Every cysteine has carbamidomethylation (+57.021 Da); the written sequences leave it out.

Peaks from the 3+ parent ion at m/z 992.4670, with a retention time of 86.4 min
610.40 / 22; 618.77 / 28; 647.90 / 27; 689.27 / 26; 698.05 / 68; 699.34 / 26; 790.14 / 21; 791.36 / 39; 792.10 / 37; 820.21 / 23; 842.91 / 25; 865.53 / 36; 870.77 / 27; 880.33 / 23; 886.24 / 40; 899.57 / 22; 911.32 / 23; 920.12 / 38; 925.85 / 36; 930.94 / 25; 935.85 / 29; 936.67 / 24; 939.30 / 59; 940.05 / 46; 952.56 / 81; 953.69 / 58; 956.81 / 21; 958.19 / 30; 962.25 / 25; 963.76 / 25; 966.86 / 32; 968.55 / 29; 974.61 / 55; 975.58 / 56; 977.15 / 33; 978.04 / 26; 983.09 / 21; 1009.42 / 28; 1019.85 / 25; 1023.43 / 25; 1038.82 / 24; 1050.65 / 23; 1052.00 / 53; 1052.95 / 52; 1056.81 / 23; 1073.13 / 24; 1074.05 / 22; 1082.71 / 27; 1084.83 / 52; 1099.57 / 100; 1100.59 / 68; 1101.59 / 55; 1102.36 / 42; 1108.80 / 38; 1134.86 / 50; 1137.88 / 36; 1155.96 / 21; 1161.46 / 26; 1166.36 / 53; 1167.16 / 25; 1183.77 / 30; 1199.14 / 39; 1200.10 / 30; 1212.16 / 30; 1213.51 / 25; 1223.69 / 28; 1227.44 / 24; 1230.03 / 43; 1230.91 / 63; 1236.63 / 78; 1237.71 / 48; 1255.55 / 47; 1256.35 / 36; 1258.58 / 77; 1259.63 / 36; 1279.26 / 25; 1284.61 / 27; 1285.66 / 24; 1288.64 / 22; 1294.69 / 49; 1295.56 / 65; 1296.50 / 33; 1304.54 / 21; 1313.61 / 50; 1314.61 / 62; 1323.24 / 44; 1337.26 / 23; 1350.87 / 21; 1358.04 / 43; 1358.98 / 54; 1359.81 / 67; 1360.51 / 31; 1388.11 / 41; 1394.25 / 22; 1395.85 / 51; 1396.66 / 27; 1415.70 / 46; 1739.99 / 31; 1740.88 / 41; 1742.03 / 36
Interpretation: unknown
Precursor neutral mass: 2974.379 Da

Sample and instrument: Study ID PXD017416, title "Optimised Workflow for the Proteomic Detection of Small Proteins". In terms of species, the sample is from Bacillus subtilis subsp. subtilis str. 168. Experimental condition: strain: 168 trp+; material: cells (intracellular proteins); extract: Lys-C digest; method: LTQ Orbitrap Elite, CID. Fragmentation type: CID. Low-resolution MS/MS; allow 0.5 m/z on fragment masses.